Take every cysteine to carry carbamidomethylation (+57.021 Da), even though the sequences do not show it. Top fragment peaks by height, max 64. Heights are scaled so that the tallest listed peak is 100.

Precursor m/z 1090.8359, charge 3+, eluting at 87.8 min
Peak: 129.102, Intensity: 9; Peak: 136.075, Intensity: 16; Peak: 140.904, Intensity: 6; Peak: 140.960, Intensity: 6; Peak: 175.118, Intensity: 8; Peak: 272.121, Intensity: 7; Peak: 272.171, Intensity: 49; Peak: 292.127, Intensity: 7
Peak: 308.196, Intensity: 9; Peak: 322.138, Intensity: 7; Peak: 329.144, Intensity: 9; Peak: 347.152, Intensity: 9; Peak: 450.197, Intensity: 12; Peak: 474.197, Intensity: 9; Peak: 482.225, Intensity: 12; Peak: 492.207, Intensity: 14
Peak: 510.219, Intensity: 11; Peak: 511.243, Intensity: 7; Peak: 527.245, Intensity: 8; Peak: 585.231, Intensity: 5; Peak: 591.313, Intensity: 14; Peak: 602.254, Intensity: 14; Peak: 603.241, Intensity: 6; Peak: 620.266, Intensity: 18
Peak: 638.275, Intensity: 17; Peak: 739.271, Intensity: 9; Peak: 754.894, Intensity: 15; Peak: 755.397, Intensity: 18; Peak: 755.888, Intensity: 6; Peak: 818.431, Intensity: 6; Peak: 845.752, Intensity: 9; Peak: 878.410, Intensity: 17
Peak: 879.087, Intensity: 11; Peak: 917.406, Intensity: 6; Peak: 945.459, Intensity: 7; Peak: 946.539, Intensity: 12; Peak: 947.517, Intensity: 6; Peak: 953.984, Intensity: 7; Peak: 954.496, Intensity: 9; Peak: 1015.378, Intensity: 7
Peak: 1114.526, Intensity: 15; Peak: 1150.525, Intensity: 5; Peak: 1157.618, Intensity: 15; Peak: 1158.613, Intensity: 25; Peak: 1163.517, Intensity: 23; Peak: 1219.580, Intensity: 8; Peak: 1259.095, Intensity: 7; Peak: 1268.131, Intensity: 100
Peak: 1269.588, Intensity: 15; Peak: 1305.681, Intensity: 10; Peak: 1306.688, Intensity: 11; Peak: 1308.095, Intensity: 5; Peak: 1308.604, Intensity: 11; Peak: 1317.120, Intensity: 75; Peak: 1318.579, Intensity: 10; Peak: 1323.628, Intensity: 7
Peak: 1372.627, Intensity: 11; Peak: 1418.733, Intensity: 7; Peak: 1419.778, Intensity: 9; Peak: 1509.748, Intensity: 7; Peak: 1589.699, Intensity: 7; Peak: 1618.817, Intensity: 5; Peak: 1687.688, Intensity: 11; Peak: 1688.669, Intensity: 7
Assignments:
- y1 +R, 175.118
- y2 +P, 272.171
- y7, 739.271
- y9 +FE, 1015.378
- y15, 1687.688
- y21^2, 1163.517
- y24^2 +PPL, 1317.120
- b4, 347.152
- b5 +Y, 510.219
- b6 +Q, 638.275
- b9 +PPL, 945.459
- b25^2, 1323.628
- y9-H3PO4, 917.406
- y15-H3PO4, 1589.699
- y21-H3PO4^2, 1114.526
- y23-H3PO4^2, 1219.580
- y24-H3PO4^2, 1268.131
- y24-H2O^2, 1308.095
- y24-NH3^2, 1308.604
- y25-NH3^2, 1372.627
- b3-H2O, 272.121
- b4-H2O, 329.144
- b5-H2O, 492.207
- b6-H2O, 620.266
- a5, 482.225
- int YQ, 292.127
- int PPL, 308.196
- int TGY, 322.138
- int TGYQ, 450.197
- int PPLPAD, 591.313
- Y immonium, 136.075
Sequences that fit:
  TSTGYQPPLPADQVKPLAEFDFEGGEGS[Phospho]PR (prob. 85%)
Mods: phosphorylation on S28 | Formula: C142H213N36O51P | Precursor error: -1.8 ppm | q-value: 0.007 | Measured neutral mass: 3269.486 Da | Residues whose order the peaks leave open: T1-G4, P7-L9, P10-K15, P16-D21, F22-E23, E26-S28

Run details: Species sampled: Marchantia polymorpha. The peptides result from digestion with trypsin. The fragmentation method was HCD, and the measurements were made on Q Exactive Plus.